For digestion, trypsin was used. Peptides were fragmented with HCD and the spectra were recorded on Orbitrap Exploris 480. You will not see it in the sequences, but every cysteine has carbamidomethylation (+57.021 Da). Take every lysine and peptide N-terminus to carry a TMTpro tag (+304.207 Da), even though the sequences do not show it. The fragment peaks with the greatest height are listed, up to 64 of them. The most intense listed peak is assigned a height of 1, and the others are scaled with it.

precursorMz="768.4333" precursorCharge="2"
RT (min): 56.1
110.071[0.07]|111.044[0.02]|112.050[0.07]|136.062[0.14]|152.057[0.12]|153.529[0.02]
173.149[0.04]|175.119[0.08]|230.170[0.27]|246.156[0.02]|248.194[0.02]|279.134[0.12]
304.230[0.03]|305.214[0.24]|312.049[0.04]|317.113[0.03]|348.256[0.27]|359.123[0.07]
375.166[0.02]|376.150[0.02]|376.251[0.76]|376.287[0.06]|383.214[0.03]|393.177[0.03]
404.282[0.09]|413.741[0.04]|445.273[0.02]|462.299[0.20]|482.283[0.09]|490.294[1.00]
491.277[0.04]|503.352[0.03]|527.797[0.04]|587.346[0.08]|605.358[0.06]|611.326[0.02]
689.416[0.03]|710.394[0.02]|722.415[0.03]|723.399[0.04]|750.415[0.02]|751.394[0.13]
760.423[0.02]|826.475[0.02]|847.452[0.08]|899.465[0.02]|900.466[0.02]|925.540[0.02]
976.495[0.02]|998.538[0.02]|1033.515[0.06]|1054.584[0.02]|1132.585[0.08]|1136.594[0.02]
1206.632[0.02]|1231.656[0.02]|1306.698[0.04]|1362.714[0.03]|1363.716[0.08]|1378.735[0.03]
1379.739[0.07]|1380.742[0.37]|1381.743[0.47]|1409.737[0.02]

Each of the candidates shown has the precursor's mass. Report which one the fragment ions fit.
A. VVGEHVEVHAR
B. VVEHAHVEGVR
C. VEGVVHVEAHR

Selected: A, VVGEHVEVHAR. Matched b and y ion counts: 18 for A, 5 for B and 8 for C.

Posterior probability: 99%
Annotation: 110.07 [immonium H], 175.12 [y1], 246.16 [y2], 305.21 [whole tag], 376.29 [a1], 383.21 [y3], 404.28 [b1], 413.74 [b5^2+], 482.28 [y4], 503.35 [b2], 527.80 [b7^2+], 611.33 [y5], 689.42 [b4], 710.39 [y6], 826.48 [b5], 847.45 [y7], 925.54 [b6], 976.50 [y8], 1033.52 [y9], 1054.58 [b7], 1132.59 [y10]